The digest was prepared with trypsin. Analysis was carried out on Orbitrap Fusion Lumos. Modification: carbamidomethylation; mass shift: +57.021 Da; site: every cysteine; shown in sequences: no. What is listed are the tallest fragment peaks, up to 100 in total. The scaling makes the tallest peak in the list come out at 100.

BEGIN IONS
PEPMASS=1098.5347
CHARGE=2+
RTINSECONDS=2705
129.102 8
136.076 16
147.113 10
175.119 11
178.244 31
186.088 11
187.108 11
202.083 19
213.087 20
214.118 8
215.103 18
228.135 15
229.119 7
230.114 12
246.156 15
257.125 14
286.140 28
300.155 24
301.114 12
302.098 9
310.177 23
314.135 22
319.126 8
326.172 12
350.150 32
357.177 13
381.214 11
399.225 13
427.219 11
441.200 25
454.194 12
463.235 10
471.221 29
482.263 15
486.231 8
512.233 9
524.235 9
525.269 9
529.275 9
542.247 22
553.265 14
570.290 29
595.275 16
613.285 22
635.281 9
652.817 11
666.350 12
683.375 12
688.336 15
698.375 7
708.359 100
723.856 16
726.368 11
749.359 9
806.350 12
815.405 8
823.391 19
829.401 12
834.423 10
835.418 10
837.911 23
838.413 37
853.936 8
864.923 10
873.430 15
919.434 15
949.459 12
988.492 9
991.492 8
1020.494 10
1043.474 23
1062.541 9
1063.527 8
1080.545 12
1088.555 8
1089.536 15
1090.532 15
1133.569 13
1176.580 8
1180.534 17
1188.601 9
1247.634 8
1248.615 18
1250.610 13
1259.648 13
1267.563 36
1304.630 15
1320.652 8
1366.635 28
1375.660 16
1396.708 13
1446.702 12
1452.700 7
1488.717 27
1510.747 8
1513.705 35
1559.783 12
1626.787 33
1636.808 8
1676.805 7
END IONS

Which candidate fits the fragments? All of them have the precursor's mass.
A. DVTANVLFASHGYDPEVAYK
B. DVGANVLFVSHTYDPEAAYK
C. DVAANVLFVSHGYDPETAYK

C
Matched b and y ions: 7 for A, 6 for B and 20 for C.

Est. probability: 0.99
Annotation: 129.102 -> y1-H2O, 136.076 -> Y immonium, 147.113 -> y1, 187.108 -> a2, 215.103 -> b2, 257.125 -> int. AAN, 286.140 -> b3, 310.177 -> y2, 357.177 -> b4, 381.214 -> y3, 454.194 -> b5-NH3, 471.221 -> b5, 482.263 -> y4, 553.265 -> b6-NH3, 570.290 -> b6, 666.350 -> b7-NH3, 683.375 -> b7, 708.359 -> y6, 823.391 -> y7, 991.492 -> y18++, 1043.474 -> y9, 1089.536 -> prec-H2O++, 1180.534 -> y10, 1267.563 -> y11, 1366.635 -> y12, 1488.717 -> b14, 1513.705 -> y13, 1626.787 -> y14